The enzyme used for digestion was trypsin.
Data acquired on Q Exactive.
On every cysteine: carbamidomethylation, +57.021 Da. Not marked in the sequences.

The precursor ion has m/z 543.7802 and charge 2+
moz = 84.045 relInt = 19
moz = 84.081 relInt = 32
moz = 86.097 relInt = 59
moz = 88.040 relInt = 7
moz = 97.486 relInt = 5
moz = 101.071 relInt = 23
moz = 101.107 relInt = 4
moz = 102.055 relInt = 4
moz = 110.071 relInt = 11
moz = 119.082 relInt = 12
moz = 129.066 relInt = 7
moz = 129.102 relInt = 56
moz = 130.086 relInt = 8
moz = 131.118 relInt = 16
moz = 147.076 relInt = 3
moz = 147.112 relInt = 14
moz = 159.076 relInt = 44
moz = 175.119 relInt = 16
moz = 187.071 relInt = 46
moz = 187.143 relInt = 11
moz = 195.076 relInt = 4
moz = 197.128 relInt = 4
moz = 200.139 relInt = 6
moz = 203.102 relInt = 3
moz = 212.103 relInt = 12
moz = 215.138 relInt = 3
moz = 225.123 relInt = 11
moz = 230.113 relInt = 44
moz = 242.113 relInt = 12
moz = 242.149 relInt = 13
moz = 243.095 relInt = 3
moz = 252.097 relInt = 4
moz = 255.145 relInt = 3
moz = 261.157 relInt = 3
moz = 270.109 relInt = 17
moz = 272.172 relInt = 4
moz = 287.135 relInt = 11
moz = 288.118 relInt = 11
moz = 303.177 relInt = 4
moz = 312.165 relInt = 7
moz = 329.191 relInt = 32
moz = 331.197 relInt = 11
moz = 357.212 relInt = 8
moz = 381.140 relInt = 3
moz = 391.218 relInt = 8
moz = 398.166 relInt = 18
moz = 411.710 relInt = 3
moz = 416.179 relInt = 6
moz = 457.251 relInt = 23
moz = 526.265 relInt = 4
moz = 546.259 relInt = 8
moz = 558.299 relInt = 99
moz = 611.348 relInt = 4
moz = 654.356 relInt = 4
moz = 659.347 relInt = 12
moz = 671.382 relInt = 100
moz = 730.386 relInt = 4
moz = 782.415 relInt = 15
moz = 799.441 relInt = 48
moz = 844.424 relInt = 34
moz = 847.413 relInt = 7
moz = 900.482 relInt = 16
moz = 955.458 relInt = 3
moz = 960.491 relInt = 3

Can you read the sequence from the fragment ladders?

At charge 2+, a precursor m/z of 543.7802 gives a neutral mass of 1085.546 Da.

Stepping through the y ions from the C-terminus, beginning from water plus a proton (19.018):
y1 175.119: +156.101 = R
y2 272.172: +97.053 = P
y3 329.191: +57.019 = G
y4 457.251: +128.060 = Q
y5 558.299: +101.048 = T
y6 671.382: +113.083 = L/I
y7 799.441: +128.059 = Q
y8 900.482: +101.041 = T
Remainder from the last y ion to MH+: 186.07 = a gap that could be W, or A + D, or E + G

Start at 1.007 (a proton) and follow the b series from the N-terminus:
b? 187.071: +186.064 = a gap that could be W, or A + D, or E + G
b? 288.118: +101.047 = T
b? 416.179: +128.061 = Q

Combined: {186.064}TQLTQGPR. These steps give only the mass of each gap. L is written for L/I.

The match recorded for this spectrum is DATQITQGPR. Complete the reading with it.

186.064: DA, 186.064 by calculation
Calculated mass 1085.547 Da; observed 1085.546 Da.

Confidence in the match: confident
Fragment matches:
  175.119 y1
  272.172 y2
  329.191 y3
  457.251 y4
  558.299 y5
  671.382 y6
  799.441 y7
  900.482 y8
  187.071 b2
  288.118 b3
  416.179 b4
  255.145 y2-NH3
  312.165 y3-NH3
  654.356 y6-NH3
  782.415 y7-NH3
  391.218 y7-H2O++
  270.109 b3-H2O
  398.166 b4-H2O
  88.040 a1
  159.076 a2
  187.143 int(IT-CO)
  197.128 int(IT-H2O)
  212.103 int(TQ-H2O)
  215.138 int(IT)
  230.113 int(TQ)
  242.149 int(QI)
  287.135 int(TQG)
  84.045 Imm-Q-NH3
  86.097 Imm-L/I
  101.071 Imm-Q